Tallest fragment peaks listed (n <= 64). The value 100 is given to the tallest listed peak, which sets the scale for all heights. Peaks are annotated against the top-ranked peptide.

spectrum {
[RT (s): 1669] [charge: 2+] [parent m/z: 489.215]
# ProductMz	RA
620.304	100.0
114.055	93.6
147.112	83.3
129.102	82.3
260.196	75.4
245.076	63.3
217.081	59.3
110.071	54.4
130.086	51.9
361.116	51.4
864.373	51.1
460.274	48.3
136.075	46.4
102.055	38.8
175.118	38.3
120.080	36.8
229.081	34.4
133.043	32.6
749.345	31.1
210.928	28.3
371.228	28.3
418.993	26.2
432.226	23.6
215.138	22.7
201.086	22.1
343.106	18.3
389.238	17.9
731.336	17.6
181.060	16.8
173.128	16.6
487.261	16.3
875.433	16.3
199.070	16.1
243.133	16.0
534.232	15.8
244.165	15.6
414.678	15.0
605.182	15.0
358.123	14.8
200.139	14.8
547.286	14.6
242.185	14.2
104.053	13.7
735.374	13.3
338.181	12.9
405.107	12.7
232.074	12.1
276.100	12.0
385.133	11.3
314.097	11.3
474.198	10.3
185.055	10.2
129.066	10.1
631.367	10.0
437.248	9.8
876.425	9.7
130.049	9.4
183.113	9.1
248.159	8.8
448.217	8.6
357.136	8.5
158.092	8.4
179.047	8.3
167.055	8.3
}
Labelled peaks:
ion	m/z
immonium E	102.06
b1	114.06
y1-H2O	129.10
y1-NH3	130.09
immonium C(cam)	133.04
y1	147.11
a2	201.09
b2	229.08
y2-H2O	242.19
y2	260.20
int EC[+57.0215]A-H2O	343.11
b3	358.12
int EC[+57.0215]A	361.12
y3-H2O	371.23
y3	389.24
int DEC[+57.0215]	405.11
y4	460.27
int C[+57.0215]AEL	474.20
y5	620.30
y6-H2O	731.34
y6	749.35
y7	864.37
Assignment: [+42.0106]-ADEC[+57.0215]AELK
Estimated probability: 0.99
Modifications: acetylation on the N-terminus and carbamidomethylation on C4 | Matched intensity: 54% | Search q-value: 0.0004 | Neutral mass: 976.415 Da | Residues whose order the peaks leave open: none

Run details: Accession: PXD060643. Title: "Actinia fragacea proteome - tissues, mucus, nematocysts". The sample was taken from Actinia fragacea. Sample conditions: extract: SDT buffer protein extract, trypsin digest. Proteins were proteolysed with trypsin. MS used: Q Exactive HF.